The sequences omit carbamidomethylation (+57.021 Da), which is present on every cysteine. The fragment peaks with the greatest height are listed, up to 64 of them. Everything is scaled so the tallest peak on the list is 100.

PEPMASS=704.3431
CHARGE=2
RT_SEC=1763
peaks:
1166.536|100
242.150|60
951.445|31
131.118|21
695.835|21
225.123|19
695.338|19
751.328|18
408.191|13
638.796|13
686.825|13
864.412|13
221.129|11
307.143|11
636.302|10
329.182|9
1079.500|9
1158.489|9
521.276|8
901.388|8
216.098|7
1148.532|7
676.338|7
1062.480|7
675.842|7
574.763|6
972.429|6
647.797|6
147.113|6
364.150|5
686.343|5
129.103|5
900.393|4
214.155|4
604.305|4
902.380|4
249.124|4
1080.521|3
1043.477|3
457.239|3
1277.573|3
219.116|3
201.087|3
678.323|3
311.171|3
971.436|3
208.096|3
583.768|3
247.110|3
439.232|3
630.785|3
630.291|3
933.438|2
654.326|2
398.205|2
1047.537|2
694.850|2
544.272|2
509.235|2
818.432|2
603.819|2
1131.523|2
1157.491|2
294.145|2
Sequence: LQSQSLDDLTCK (almost certain)
Modified residues: only the fixed ones; Molecular formula: C57H98N16O23S; Monoisotopic mass: 1406.6711 Da; Matched intensity: 73%; Residues the ladder does not order: none
Explained peaks: {"147.113": "y1", "307.143": "y2", "408.191": "y3", "521.276": "y4", "636.302": "y5", "751.328": "y6", "864.412": "y7", "951.445": "y8", "1079.500": "y9", "1166.536": "y10", "583.768": "y10(2+)", "647.797": "y11(2+)", "242.150": "b2", "329.182": "b3", "457.239": "b4", "544.272": "b5", "129.103": "y1-H2O", "933.438": "y8-H2O", "1062.480": "y9-NH3", "1148.532": "y10-H2O", "574.763": "y10-H2O(2+)", "1277.573": "y11-NH3", "638.796": "y11-H2O(2+)", "225.123": "b2-NH3", "311.171": "b3-H2O", "439.232": "b4-H2O", "214.155": "a2", "695.338": "precursor-H2O(2+)", "695.835": "precursor-NH3(2+)", "216.098": "int. QS"}

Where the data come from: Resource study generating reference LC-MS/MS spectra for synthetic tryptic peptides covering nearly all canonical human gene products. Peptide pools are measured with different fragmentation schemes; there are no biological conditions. These are HCD spectra. These are synthetic peptides, not a digest.